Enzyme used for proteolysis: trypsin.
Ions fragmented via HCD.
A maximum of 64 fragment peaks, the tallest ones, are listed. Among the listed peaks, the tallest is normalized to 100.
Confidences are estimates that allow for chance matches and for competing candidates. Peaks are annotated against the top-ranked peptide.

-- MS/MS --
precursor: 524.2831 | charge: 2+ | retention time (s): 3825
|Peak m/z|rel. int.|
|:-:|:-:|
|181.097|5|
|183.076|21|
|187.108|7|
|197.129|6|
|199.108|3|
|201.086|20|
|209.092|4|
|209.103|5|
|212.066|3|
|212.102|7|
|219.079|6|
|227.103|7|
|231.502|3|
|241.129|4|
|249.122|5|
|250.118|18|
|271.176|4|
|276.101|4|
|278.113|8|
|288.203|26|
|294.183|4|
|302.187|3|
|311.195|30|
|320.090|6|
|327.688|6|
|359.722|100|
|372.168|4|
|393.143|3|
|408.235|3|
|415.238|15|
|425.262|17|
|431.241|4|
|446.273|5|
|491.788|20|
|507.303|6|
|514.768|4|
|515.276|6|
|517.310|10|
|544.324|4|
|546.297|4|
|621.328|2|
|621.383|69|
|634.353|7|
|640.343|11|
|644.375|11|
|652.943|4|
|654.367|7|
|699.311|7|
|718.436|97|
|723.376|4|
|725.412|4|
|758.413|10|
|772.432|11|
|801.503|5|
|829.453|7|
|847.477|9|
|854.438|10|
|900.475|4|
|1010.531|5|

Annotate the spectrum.
288.203 [y2]; 425.262 [y3]; 621.383 [y5]; 311.195 [y5^2]; 718.436 [y6]; 359.722 [y6^2]; 847.477 [y7]; 201.086 [b2]; 271.176 [y2-NH3]; 408.235 [y3-NH3]; 507.303 [y4-NH3]; 415.238 [y7-H2O^2]; 183.076 [b2-H2O]; 515.276 [precursor-H2O^2]; 197.129 [int. PV]; 199.108 [int. EP-CO]; 209.092 [int. EP-H2O]; 227.103 [int. EP]; 294.183 [int. PPV]; 431.241 [int. PPVH]; 544.324 [int. PPVHL]

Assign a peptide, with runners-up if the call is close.
EAEPPVHLR [high]

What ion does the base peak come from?
m/z 359.722 is due to y6^2, that is, the last 6 residues (PPVHLR), charge 2+.